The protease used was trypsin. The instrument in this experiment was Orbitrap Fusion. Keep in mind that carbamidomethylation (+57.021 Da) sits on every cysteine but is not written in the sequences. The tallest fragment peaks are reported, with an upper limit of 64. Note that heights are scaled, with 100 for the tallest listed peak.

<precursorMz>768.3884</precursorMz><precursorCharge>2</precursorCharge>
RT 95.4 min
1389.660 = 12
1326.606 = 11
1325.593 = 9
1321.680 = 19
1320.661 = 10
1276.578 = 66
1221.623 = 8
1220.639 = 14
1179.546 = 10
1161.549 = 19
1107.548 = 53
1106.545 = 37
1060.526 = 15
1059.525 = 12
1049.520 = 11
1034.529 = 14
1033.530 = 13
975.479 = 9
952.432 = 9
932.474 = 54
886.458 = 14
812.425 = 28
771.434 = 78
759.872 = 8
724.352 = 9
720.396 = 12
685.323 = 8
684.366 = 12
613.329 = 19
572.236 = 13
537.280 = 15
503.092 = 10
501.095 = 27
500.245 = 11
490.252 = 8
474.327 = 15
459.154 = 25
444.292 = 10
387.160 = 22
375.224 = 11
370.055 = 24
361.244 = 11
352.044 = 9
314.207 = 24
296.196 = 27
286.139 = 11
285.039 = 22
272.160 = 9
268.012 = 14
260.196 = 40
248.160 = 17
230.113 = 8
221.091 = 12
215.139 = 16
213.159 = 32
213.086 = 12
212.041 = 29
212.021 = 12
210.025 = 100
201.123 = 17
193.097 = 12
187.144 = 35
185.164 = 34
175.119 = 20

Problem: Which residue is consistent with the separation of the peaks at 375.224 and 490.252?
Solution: The gap is 115.028, which matches aspartate (D), residue mass 115.027.

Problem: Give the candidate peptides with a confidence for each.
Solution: RDDLIAQYADDLK - 99%

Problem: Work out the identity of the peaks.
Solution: 260.20 -> y2, 375.22 -> y3, 387.16 -> b3, 490.25 -> y4, 500.25 -> b4, 613.33 -> b5, 684.37 -> b6, 724.35 -> y6, 759.87 -> p-NH3++, 812.43 -> b7, 975.48 -> b8, 1161.55 -> b10, 1276.58 -> b11, 1389.66 -> b12

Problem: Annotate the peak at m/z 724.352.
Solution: m/z 724.352 is labelled y6, which refers to the last 6 residues (YADDLK), charge 1+.

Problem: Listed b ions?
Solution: b3, b4, b5, b6, b7, b8, b10, b11 and b12.